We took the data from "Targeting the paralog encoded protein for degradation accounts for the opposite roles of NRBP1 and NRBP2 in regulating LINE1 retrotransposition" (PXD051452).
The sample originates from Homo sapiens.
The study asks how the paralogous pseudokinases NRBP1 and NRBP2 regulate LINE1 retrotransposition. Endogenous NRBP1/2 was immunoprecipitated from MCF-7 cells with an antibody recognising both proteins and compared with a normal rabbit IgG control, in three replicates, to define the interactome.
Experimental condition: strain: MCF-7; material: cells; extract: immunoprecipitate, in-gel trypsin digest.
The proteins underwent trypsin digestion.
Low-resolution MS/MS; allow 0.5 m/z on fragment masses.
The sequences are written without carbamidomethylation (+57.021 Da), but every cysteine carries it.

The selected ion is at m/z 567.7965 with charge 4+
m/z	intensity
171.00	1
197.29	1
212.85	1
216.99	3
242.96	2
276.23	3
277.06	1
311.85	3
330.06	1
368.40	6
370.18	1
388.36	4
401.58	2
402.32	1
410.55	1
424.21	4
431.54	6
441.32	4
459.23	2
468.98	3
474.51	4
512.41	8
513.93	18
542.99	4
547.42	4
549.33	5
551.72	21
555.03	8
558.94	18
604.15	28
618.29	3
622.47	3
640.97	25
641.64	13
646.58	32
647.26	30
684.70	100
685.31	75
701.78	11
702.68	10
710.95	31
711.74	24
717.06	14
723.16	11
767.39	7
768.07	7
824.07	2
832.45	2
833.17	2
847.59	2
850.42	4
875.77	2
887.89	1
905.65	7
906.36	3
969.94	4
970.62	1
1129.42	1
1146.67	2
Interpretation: unassigned
Neutral mass: 2267.157 Da